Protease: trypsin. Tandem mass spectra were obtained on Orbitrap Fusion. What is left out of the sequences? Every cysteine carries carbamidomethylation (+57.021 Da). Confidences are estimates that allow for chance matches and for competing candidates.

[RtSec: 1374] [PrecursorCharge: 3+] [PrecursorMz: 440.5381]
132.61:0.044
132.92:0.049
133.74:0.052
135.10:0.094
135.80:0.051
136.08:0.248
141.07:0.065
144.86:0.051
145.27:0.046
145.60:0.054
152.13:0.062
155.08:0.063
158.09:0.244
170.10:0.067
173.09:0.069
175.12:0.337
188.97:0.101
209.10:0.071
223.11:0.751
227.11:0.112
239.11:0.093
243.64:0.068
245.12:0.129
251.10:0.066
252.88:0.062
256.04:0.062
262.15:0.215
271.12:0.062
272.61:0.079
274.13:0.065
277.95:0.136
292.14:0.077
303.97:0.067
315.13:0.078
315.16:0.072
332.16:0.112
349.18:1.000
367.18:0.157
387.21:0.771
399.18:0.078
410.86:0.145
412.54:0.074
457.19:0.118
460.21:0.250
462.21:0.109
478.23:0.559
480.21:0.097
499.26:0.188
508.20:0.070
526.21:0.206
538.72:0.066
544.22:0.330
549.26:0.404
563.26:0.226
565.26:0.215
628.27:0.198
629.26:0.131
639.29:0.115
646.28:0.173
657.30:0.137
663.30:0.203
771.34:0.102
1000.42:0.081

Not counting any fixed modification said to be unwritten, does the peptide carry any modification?
Yes, list oxidation on M1.

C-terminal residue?
Arginine, written R.

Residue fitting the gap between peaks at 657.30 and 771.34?
Delta = 114.04; match: asparagine (N) (residue mass 114.04).

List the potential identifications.
M(+15.99)AHTSLNAESSR (high)

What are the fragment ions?
b2-CH4SO (155.08), y1-NH3 (158.09), y1 (175.12), int. AH (209.10), int. HT (239.11), y2-NH3 (245.12), y2 (262.15), b5++ (272.61), b3-CH4SO (292.14), int. NAE (315.13), y6++ (332.16), y3 (349.18), b4 (457.19), y4-H2O (460.21), y4 (478.23), b5-H2O (526.21), b5 (544.22), y5 (549.26), b6-H2O (639.29), y6-NH3 (646.28), b6 (657.30), y6 (663.30), b7 (771.34)

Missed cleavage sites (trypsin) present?
There are none.

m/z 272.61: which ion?
At m/z 272.61 the ion is b5++, which denotes the first 5 residues (MAHTS), charge 2+.